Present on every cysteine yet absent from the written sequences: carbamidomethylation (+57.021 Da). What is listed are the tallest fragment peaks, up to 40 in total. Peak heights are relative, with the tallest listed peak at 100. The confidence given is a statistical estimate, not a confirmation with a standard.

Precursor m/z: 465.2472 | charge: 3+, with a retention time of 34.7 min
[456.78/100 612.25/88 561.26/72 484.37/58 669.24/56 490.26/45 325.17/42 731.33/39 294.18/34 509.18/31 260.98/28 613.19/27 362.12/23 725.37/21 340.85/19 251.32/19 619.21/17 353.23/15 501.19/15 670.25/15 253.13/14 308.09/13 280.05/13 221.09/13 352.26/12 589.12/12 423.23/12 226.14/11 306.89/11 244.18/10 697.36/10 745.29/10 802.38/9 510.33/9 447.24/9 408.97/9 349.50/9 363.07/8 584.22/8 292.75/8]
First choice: LRVDQICFTNK [firm, 99%]
Modifications: only the fixed ones
Molecular formula: C60H100N18O18S
Calculated monoisotopic mass: 1392.7184 Da
Explained intensity: 33%
Backbone bonds with an ion: 5 of 10
Source protein: Uncharacterized protein YozO (yozO, O31847)
Position in protein: 31-41
Organism: Bacillus subtilis
Residues whose order the peaks leave open: L1-Q5, N10-K11
Labelled peaks: y2 = 260.98; y3 = 362.12; y4 = 509.18; y5 = 669.24; b5 = 612.25; b5++ = 306.89; b6 = 725.37; b2-NH3 = 253.13; y4 isotope = 510.33; b5 isotope = 613.19; y5 isotope = 670.25

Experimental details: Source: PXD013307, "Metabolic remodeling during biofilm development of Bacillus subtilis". Organism(s): Bacillus subtilis subsp. subtilis NCIB 3610 = ATCC 6051 = DSM 10. Sample details: strain: NCIB 3610; material: pellicle biofilm cells; time: 32 h. Protein cleavage by trypsin. The data were collected using HCD fragmentation. Expect fragment mass errors of up to 0.5 m/z.